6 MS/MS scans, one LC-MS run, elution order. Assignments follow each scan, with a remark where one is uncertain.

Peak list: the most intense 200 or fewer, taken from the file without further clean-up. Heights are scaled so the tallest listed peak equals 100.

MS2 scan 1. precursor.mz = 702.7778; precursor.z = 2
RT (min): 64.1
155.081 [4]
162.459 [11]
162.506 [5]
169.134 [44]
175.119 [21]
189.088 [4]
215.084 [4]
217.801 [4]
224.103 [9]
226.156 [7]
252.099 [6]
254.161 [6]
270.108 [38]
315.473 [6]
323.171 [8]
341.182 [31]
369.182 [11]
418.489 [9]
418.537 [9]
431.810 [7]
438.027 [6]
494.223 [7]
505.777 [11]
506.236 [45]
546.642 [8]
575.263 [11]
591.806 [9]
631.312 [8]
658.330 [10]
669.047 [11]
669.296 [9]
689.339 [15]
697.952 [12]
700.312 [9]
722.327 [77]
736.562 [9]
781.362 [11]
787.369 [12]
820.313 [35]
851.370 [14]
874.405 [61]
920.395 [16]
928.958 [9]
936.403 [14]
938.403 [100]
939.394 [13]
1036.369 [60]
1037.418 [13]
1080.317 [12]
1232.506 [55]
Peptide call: DGPVSEFS[Phospho]PM[Oxidation]SR 0.99
Error: -1.3 ppm | Share of listed intensity explained: 55% | Order not fixed by the main ion series: D1-G2, S5-E6, F7-S8, P9-S11
Labelled peaks:
m/z 175.12: y1
m/z 506.24: y4
m/z 820.31: y6
m/z 1036.37: y8
m/z 1232.51: y10
m/z 270.11: b3
m/z 369.18: b4
m/z 575.26: y5-98
m/z 722.33: y6-98
m/z 851.37: y7-98
m/z 938.40: y8-98
m/z 252.10: b3-18
m/z 341.18: a4
m/z 155.08: internal GP

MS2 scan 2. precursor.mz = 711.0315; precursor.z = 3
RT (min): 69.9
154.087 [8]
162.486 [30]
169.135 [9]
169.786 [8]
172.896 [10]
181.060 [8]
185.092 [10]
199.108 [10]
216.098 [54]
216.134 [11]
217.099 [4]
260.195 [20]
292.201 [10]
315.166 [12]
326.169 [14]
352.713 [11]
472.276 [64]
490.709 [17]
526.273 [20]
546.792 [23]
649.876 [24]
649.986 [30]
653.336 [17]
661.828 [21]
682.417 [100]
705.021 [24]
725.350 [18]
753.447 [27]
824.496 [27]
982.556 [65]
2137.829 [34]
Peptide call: SPKN[Deamidated]RS[Phospho]PTSLSAAAPLPDLK 0.90
Error: +0.2 ppm | Share of listed intensity explained: 56% | Order not fixed by the main ion series: S1-P2, K3-L10, S11-A12, P15-L16, P17-D18, L19-K20
Labelled peaks:
m/z 260.20: y2
m/z 472.28: y4
m/z 682.42: y6
m/z 753.45: y7
m/z 824.50: y8
m/z 982.56: y10
m/z 185.09: b2
m/z 725.35: b14^2+
m/z 653.34: b6-98
m/z 526.27: b10-98^2+
m/z 705.02: precursor-18^3+
m/z 199.11: internal PT
m/z 326.17: internal LPD

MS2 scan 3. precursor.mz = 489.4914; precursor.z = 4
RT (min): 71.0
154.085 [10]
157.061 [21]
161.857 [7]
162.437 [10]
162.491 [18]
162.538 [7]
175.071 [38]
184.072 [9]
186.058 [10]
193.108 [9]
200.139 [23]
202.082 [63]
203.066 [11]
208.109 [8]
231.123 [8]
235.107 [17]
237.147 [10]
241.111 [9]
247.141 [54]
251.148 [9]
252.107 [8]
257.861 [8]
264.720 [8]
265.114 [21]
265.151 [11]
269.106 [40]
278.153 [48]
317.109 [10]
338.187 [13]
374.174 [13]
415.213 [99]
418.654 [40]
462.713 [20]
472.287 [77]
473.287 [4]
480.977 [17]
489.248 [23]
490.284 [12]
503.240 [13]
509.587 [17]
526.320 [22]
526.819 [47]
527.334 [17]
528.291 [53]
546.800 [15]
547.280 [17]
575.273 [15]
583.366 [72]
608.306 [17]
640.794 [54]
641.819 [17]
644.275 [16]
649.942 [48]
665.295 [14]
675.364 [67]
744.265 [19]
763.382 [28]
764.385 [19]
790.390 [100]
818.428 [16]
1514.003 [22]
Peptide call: NSN[Deamidated]LDKHNLQDFIHMK 0.90; alternatively N[Deamidated]SNLDKHNLQDFIHMK 0.10
Error: -0.1 ppm | Share of listed intensity explained: 38% | Order not fixed by the main ion series: N1-S2, D5-K6, H7-N8, L9-Q10, M15-K16
Labelled peaks (first sequence):
m/z 278.15: y2
m/z 415.21: y3
m/z 208.11: y3^2+
m/z 528.29: y4
m/z 675.36: y5
m/z 338.19: y5^2+
m/z 790.39: y6
m/z 641.82: y10^2+
m/z 763.38: y12^2+
m/z 202.08: b2
m/z 317.11: b3
m/z 462.71: b8^2+
m/z 640.79: b11^2+
m/z 184.07: b2-18

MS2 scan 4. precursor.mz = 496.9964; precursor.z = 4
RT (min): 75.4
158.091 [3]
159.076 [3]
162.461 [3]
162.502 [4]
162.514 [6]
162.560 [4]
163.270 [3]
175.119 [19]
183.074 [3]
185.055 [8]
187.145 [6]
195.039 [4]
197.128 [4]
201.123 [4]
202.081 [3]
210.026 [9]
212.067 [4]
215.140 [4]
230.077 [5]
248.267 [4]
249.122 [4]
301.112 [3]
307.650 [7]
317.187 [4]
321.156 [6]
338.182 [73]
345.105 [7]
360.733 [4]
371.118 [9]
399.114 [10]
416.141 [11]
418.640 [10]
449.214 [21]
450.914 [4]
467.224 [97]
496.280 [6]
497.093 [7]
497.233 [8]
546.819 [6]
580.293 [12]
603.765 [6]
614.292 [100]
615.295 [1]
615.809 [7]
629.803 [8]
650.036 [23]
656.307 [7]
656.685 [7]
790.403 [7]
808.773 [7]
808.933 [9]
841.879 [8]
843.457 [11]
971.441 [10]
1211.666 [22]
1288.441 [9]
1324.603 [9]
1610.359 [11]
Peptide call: N[Deamidated]NDALKQTKDELFEYR 0.65; alternatively NN[Deamidated]DALKQTKDELFEYR 0.35
Labelled peaks (first sequence):
m/z 175.12: y1
m/z 338.18: y2
m/z 467.22: y3
m/z 614.29: y4
m/z 307.65: y4^2+
m/z 971.44: y7
m/z 230.08: b2
m/z 345.11: b3
m/z 416.14: b4
m/z 629.80: b11^2+
m/z 158.09: y1-17
m/z 321.16: y2-17
m/z 449.21: y3-18
m/z 656.31: y10-17^2+
m/z 212.07: b2-18
m/z 399.11: b4-17
m/z 202.08: a2
m/z 301.11: internal NDA
m/z 615.30: y4 isotope

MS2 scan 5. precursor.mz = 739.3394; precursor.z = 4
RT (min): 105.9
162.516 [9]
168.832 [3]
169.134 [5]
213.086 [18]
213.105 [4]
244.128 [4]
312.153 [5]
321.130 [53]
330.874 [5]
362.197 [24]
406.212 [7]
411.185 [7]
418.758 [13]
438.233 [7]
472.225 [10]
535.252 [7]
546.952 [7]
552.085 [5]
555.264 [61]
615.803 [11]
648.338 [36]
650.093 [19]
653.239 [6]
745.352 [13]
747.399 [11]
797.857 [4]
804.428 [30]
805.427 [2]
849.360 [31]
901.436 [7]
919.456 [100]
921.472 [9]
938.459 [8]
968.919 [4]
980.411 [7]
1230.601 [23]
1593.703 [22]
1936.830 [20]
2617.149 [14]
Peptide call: NRSNT[Phospho]PVMVDGKDVMPDVN[Deamidated]GVLEQMK 0.90
Error: -3.4 ppm | Share of listed intensity explained: 67% | Order not fixed by the main ion series: N1-N4, P6-V7, V9-V14, P16-D17, Q24-K26
Labelled peaks:
m/z 406.21: y3
m/z 535.25: y4
m/z 648.34: y5
m/z 747.40: y6
m/z 804.43: y7
m/z 919.46: y8
m/z 1230.60: y11
m/z 615.80: y11^2+
m/z 472.23: b4
m/z 653.24: b5
m/z 849.36: b7
m/z 980.41: b8
m/z 1593.70: b14
m/z 1936.83: b17
m/z 968.92: b17^2+
m/z 901.44: y8-18
m/z 555.26: b5-98
m/z 213.09: internal PD
m/z 244.13: internal KD
m/z 312.15: internal PDV
m/z 805.43: y7 isotope

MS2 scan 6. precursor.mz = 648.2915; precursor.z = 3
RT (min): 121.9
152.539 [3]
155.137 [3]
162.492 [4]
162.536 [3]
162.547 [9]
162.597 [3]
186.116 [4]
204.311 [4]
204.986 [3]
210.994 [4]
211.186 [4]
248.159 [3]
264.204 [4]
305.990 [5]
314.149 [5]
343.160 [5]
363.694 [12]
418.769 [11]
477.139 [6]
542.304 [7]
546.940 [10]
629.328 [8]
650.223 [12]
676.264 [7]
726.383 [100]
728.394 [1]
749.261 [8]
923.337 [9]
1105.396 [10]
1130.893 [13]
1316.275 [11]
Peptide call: DSRS[Phospho]PGSSSYLPSFFTK 0.60; alternatively DS[Phospho]RSPGSSSYLPSFFTK 0.15; alternatively DSRSPGS[Phospho]SSYLPSFFTK 0.05; alternatively something unlisted 0.20
Labelled peaks (first sequence):
m/z 248.16: y2
m/z 542.30: y4
m/z 629.33: y5
m/z 726.38: y6
m/z 363.69: y6^2+
m/z 749.26: b7-18
m/z 923.34: b9-18

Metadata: Taxon: Carassius carassius. The study asks how protein phosphorylation in the brain and liver of the anoxia-tolerant crucian carp changes during anoxia and reoxygenation. Fish were kept 5 days in normoxia, 5 days in anoxia, or 5 days in anoxia followed by 1 day of reoxygenation, and phosphopeptides were quantified label-free. This deposit holds only brain runs. Conditions of this sample: material: brain; extract: phosphopeptides (TiO2 enrichment). The proteins underwent trypsin digestion. The instrument used was Q Exactive.